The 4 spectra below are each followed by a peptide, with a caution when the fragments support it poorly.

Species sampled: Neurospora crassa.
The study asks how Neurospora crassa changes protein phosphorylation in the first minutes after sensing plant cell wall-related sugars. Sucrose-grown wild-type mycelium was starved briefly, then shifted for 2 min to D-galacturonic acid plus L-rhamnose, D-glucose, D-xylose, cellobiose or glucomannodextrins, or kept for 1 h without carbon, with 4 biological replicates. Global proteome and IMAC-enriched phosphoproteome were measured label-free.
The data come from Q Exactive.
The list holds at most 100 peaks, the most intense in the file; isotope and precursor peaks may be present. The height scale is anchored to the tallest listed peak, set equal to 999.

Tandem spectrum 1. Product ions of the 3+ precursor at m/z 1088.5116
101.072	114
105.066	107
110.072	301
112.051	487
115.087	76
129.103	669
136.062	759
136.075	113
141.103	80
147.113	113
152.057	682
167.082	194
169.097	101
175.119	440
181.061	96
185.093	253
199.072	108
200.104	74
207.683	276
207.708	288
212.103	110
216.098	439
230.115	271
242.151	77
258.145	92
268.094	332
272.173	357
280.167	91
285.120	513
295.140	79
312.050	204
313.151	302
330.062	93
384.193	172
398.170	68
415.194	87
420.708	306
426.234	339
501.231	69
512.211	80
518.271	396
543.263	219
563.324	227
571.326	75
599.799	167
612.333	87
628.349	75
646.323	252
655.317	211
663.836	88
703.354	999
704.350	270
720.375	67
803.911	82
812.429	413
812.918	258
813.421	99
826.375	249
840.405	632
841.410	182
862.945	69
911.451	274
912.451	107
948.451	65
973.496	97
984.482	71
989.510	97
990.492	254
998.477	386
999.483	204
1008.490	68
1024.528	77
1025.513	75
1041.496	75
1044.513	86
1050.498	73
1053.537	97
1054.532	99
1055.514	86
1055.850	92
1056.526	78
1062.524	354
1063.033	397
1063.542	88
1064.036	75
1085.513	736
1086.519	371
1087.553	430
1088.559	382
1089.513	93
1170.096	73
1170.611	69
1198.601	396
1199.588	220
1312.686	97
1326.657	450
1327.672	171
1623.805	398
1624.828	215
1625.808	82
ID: no peptide assigned
Observed mass: 3262.513 Da

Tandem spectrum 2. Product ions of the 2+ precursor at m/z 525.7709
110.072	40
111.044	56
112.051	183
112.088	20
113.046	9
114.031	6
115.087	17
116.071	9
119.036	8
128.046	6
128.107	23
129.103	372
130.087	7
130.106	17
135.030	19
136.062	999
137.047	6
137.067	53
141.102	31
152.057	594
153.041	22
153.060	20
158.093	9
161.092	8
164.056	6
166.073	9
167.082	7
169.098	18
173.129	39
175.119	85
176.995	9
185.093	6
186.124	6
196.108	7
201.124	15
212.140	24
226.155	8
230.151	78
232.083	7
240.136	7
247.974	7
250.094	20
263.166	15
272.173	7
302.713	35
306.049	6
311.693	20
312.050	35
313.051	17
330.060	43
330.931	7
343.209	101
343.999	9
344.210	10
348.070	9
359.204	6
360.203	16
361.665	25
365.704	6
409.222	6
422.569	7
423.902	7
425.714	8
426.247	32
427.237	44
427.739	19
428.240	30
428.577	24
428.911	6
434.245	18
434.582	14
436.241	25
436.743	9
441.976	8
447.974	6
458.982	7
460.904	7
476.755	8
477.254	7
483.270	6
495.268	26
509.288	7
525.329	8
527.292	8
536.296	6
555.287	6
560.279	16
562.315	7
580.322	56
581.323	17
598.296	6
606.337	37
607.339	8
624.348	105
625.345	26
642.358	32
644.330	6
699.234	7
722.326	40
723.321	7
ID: none found
Observed mass: 1049.527 Da

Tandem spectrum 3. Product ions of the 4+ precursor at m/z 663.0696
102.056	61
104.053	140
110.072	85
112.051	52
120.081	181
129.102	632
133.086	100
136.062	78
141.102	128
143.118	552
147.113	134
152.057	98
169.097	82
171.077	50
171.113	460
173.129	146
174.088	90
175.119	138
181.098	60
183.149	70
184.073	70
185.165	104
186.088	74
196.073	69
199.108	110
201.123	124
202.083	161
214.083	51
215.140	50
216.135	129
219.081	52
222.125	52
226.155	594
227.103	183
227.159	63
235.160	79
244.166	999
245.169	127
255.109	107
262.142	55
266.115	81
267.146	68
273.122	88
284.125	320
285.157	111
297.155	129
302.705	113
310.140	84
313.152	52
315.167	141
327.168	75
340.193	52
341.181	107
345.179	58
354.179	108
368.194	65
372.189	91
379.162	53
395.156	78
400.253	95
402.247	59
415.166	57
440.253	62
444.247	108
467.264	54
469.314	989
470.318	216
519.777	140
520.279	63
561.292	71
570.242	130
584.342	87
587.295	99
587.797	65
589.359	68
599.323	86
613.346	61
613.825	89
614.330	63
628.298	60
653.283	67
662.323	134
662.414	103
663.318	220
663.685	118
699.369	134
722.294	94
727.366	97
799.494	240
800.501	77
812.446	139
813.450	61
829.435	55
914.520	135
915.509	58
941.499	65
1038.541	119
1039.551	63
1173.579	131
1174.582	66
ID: not identified
Observed mass: 2648.249 Da

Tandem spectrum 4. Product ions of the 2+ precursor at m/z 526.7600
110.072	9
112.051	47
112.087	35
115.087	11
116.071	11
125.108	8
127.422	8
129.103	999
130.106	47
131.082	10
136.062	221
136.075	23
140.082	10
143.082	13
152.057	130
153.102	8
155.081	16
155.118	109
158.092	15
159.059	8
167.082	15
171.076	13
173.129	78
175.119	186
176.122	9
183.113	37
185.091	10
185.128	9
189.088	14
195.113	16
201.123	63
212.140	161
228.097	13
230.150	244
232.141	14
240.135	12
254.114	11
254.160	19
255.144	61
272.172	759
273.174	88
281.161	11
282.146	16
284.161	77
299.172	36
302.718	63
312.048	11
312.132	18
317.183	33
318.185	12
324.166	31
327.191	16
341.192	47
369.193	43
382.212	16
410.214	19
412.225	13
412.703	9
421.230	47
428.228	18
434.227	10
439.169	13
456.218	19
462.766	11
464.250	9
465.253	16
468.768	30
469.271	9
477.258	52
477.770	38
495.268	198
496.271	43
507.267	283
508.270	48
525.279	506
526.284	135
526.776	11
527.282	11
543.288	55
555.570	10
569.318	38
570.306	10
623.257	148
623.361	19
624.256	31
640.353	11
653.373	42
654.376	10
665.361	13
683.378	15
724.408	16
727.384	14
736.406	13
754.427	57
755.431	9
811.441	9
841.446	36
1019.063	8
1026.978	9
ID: LSTKPSS[Phospho]PR [firm]
Explained intensity: 34%; Observed mass: 1051.505 Da
Annotation:
R-NH3 immonium	112.087
y_1-NH3	158.092
a_2	173.129
y_1	175.119
y_1+i	176.122
b_2-H2O	183.113
b_2	201.123
y_2-H2O	254.160
y_2-NH3	255.144
y_2	272.172
y_2+i	273.174
b_3-H2O	284.161
b_6-NH3²⁺	299.172
y_5²⁺	312.132
internal-STK	317.183
internal-STK+i	318.185
y_6-H3PO4²⁺	327.191
y_3-H3PO4	341.192
y_8-H3PO4²⁺	421.230
y_4-H3PO4	428.228
y_3	439.169
parent-H3PO4²⁺	477.770
y_5	623.257
y_5+i	624.256
y_6-H3PO4	653.373
y_6-H3PO4+i	654.376
b_7-H3PO4	683.378
y_7-H3PO4	754.427
y_7-H3PO4+i	755.431
y_8-H3PO4	841.446